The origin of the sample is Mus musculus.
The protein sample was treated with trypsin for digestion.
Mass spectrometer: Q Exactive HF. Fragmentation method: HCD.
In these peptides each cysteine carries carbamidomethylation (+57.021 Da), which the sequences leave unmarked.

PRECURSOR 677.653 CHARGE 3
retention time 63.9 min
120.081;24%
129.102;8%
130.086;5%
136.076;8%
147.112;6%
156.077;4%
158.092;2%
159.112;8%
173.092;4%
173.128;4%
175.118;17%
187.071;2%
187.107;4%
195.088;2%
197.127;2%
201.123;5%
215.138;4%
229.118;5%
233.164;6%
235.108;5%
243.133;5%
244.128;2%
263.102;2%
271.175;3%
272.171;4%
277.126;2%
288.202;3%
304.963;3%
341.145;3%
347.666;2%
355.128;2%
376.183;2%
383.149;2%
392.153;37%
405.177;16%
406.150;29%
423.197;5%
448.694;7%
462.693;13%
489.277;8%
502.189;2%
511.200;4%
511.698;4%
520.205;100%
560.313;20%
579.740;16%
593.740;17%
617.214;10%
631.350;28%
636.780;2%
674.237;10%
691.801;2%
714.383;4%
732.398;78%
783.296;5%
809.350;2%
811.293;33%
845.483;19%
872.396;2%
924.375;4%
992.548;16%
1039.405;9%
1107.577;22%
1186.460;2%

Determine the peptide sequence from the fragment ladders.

From precursor m/z 677.653 and charge 3+, the neutral mass comes to 2029.937 Da.

y series | from C-terminus | start H2O + H+ (19.018):
y1 175.118: +156.100 = R
y2 288.202: +113.084 = L/I
y4 489.277: +201.075 = a gap consistent with N + S
y5 560.313: +71.036 = A
y6 631.350: +71.037 = A
y7 732.398: +101.048 = T
y8 845.483: +113.085 = L/I
y9 992.548: +147.065 = F
y10 1107.577: +115.029 = D
Taking the last y ion from MH+ leaves 923.37 = a gap of unknown composition

b series | from N-terminus | start H+ (1.007):
b 502.189: +501.182 = a gap of unknown composition
b 617.214: +115.025 = tentatively D
b 674.237: +57.023 = G
b 811.293: +137.056 = H
b 924.375: +113.082 = L/I
b 1039.405: +115.030 = D

From these steps alone: [gap 501.182][gap 115.025]GHLDFLTAA[gap 201.075]LR. Read L as L or I.

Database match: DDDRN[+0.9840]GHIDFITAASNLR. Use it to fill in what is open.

- DDDR: calculated 501.182, observed 501.182
- N[+0.9840]: calculated 115.027, observed 115.025
- SN: calculated 201.075, observed 201.075
Its calculated mass is 2029.945 Da, and the precursor gives 2029.937.

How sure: 98%
Labelled peaks: 120.081 (imm. F), 158.092 (y1-NH3), 173.092 (int TA), 175.118 (y1), 195.088 (int GH), 197.127 (int IT-H2O), 201.123 (int ID-CO), 215.138 (int IT), 229.118 (int ID), 235.108 (int DF-CO), 244.128 (int TAA), 263.102 (int DF), 271.175 (y2-NH3), 288.202 (y2), 376.183 (int IDF), 406.150 (b7++), 423.197 (int N[+0.9840]GHI), 462.693 (b8++), 489.277 (y4), 502.189 (b4), 511.200 (b9-H2O++), 511.698 (b9-H2O++ iso1), 520.205 (b9++), 560.313 (y5), 593.740 (b10++), 617.214 (b5), 631.350 (y6), 674.237 (b6), 691.801 (b12-H2O++), 714.383 (y7-H2O), 732.398 (y7), 783.296 (a7), 811.293 (b7), 845.483 (y8), 924.375 (b8), 992.548 (y9), 1039.405 (b9), 1107.577 (y10)